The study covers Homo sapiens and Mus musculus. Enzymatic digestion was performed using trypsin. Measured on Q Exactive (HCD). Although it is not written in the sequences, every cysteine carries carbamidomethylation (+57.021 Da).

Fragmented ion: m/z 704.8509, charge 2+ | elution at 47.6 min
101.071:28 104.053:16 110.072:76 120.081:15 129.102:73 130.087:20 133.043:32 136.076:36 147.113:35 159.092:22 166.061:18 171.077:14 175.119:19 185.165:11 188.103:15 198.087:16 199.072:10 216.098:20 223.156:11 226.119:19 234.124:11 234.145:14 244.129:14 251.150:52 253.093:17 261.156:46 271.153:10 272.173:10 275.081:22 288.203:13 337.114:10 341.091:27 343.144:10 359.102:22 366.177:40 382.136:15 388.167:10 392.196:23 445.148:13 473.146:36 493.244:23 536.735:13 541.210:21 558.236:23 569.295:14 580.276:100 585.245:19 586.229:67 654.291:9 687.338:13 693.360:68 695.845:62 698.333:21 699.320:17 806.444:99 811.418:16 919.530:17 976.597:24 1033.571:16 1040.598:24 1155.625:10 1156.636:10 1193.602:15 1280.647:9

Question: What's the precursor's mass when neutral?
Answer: Neutral mass = 2 × (m/z − 1.00728) = 1407.687 Da.

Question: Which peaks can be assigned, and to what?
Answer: 147.113 y1+, 261.156 y2+, 392.196 y3+, 493.244 y4+, 580.276 y5+, 693.360 y6+, 806.444 y7+, 919.530 y8+, 1033.571 y9+, 1193.602 y10+, 216.098 b2+, 129.102 y1-H2O+, 130.087 y1-NH3+, 244.129 y2-NH3+, 198.087 b2-H2O+, 199.072 b2-NH3+, 359.102 b3-NH3+, 473.146 b4-NH3+, 585.245 b5-H2O+, 586.229 b5-NH3+, 698.333 b6-H2O+, 699.320 b6-NH3+, 811.418 b7-H2O+, 101.071 a1+, 188.103 a2+, 695.845 p-H2O++, 275.081 int CN, 388.167 int CNI, 104.053 Imm-M, 133.043 Imm-C(cam)

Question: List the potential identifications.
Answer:
1. QSCNILISTMNK (confident, 99%)